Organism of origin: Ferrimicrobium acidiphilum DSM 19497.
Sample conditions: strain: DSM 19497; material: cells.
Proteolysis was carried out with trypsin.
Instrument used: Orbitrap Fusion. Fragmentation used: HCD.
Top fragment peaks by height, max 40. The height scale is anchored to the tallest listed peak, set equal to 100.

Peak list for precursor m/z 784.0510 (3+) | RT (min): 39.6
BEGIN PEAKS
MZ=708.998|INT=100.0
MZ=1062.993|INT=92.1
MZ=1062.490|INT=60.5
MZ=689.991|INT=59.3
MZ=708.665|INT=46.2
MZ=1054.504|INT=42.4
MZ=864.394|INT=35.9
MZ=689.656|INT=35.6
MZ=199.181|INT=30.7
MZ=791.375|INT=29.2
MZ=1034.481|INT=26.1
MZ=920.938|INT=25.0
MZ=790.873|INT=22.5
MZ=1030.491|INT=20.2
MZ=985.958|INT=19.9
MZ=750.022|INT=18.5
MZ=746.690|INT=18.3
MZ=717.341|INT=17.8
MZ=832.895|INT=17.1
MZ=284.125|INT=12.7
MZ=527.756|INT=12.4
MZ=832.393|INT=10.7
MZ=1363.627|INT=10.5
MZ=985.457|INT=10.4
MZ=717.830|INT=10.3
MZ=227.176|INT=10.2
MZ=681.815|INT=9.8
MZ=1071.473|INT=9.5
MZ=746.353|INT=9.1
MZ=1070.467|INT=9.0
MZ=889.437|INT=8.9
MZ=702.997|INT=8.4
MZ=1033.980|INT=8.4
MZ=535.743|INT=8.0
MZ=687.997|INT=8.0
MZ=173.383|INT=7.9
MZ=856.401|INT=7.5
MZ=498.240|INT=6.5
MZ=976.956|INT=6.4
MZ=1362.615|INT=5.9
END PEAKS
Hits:
1. LLGPQ[Deamidated]LM[Oxidation]FAGGGHPTTAWYGMK (confidence 98%)
Modifications: deamidation on Q5 and oxidation on M7
Chemical formula: C108H160N26O29S2
Monoisotopic mass: 2349.1286 Da
Precursor error: +1.1 ppm
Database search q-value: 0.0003
Organism: Ferrimicrobium acidiphilum
Measured neutral mass: 2349.131 Da
Ion assignments:
a2+: 199.181
b2+: 227.176
internal GPQ[Deamidated]: 284.125
y4+: 498.240
y9++: 527.756
y13++: 681.815
y19+++: 689.656
y19+++ iso1: 689.991
y20+++: 708.665
y20+++ iso1: 708.998
y14++: 717.341
y21+++: 746.353
y21+++ iso1: 746.690
y15++: 790.873
y15++ iso1: 791.375
y16-CH4SO++: 832.393
y16-CH4SO++ iso1: 832.895
y7+: 856.401
y16++: 864.394
y17++: 920.938
y18-NH3++: 976.956
y18++: 985.457
y18++ iso1: 985.958
y20-CH4SO++: 1030.491
y19++: 1033.980
y9+: 1054.504
y20++: 1062.490
y20++ iso1: 1062.993
y13+: 1362.615